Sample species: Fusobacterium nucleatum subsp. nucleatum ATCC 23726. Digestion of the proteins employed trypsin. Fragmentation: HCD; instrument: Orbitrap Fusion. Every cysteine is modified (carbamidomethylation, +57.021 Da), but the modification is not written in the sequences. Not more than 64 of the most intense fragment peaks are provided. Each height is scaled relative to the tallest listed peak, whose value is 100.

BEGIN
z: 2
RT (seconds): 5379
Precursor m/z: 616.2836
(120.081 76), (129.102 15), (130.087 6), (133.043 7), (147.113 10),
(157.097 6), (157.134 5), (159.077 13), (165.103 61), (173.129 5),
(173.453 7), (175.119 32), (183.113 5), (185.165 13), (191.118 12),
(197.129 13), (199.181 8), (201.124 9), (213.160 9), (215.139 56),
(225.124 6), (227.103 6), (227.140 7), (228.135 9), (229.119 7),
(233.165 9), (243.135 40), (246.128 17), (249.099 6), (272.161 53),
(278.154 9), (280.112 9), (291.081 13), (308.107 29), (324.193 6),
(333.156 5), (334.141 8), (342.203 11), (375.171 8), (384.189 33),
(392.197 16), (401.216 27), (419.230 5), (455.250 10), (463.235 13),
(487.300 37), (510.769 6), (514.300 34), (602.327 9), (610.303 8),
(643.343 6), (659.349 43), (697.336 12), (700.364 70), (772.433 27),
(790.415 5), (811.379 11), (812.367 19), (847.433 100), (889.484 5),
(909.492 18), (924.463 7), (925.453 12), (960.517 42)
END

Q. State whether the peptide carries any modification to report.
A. No, nothing to report.

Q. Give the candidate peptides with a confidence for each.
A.
1. FCINSFANMK (prob. 99%)

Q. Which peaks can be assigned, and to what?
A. {"120.081": "imm F", "129.102": "y1-H2O", "130.087": "y1-NH3", "133.043": "imm C(cam)", "147.113": "y1", "278.154": "y2", "280.112": "a2", "308.107": "b2", "375.171": "y3-NH3", "392.197": "y3", "463.235": "y4", "610.303": "y5", "697.336": "y6", "811.379": "y7", "924.463": "y8"}
Another precursor seems to contribute: TGIIFGEIPER (2+, m/z 616.34): b2 159.077, y1 175.119, b3 272.161, y3 401.216, y4 514.300, y5 643.343, y6 700.364, y7 847.433, y8 960.517